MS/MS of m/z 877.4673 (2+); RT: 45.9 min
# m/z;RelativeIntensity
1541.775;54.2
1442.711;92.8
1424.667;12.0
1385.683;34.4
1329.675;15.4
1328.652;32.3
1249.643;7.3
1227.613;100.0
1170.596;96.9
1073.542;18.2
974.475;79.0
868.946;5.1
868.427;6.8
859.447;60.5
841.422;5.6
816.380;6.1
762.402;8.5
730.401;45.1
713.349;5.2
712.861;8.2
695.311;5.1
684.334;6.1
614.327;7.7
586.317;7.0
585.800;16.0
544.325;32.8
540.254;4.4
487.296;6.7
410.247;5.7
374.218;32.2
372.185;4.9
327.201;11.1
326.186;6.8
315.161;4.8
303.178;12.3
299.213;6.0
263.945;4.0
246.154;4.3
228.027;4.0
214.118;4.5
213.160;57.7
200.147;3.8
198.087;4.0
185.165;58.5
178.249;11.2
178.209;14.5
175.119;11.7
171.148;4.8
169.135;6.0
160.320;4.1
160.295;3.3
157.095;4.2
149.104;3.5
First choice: LVVGGTGPVDEWGIAGAR
Certainty: secure
Lower-ranked matches: n/a
Modified residues: none
Chemical formula: C78H124N22O24
Calculated monoisotopic mass: 1752.9159 Da
Precursor mass error: +2.4 ppm
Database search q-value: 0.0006
Precursor neutral mass: 1752.920 Da
Peptide ends: one end was not made by the enzyme
Order taken from the database: L1-V2
Explained peaks: 175.119 y1; 185.165 a2; 213.160 b2; 214.118 internal-VGG; 246.154 y2; 303.178 y3; 374.218 y4; 487.296 y5; 544.325 y6; 585.800 y11^2; 684.334 y14-H2O^2; 712.861 y15-H2O^2; 713.349 y15-NH3^2; 730.401 y7; 841.422 y8-H2O; 859.447 y8; 868.946 prec-NH3^2; 974.475 y9; 1073.542 y10; 1170.596 y11; 1227.613 y12; 1249.643 b13-H2O; 1328.652 y13; 1385.683 y14; 1424.667 y15-H2O; 1442.711 y15; 1541.775 y16

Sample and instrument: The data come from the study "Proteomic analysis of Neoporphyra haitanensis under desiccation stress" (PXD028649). Derived from Pyropia haitanensis. Sample details: material: thalli; treatment: desiccation to 5% relative water content. Peptides were generated by digestion with trypsin. Setup: Orbitrap Fusion Lumos, HCD.